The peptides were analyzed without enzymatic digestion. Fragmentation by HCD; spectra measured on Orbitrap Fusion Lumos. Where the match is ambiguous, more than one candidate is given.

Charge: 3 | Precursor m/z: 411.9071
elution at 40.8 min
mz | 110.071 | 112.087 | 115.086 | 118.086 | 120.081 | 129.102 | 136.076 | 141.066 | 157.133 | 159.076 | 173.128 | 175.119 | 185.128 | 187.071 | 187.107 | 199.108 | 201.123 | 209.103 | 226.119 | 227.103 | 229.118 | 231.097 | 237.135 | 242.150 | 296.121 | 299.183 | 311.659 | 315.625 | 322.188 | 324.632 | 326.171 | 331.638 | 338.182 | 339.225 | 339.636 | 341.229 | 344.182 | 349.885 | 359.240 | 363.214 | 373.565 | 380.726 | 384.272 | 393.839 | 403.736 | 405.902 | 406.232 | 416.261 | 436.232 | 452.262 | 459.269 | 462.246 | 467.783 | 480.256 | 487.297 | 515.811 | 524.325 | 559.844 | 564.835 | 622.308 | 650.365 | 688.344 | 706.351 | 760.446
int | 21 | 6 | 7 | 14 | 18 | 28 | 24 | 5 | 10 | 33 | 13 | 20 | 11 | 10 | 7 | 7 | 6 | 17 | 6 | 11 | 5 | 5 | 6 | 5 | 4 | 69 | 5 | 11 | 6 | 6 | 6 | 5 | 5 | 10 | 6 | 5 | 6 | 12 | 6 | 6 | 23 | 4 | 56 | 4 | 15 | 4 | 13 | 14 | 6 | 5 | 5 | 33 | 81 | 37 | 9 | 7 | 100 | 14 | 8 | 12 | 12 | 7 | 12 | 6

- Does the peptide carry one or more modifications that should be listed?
  No reportable modification.

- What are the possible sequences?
  DALKRYAGALR [confident, 99%]

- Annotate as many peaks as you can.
  112.087 [imm(R-NH3)]; 136.076 [imm(Y)]; 159.076 [a2]; 175.119 [y1]; 187.071 [b2]; 242.150 [int(GAL)]; 341.229 [y3-H2O]; 349.885 [y9+++]; 359.240 [y3]; 373.565 [y10+++]; 403.736 [y7++]; 405.902 [precursor-H2O+++]; 406.232 [precursor-NH3+++]; 416.261 [y4]; 459.269 [y8-NH3++]; 467.783 [y8++]; 487.297 [y5]; 515.811 [y9-NH3++]; 524.325 [y9++]; 559.844 [y10++]; 650.365 [y6]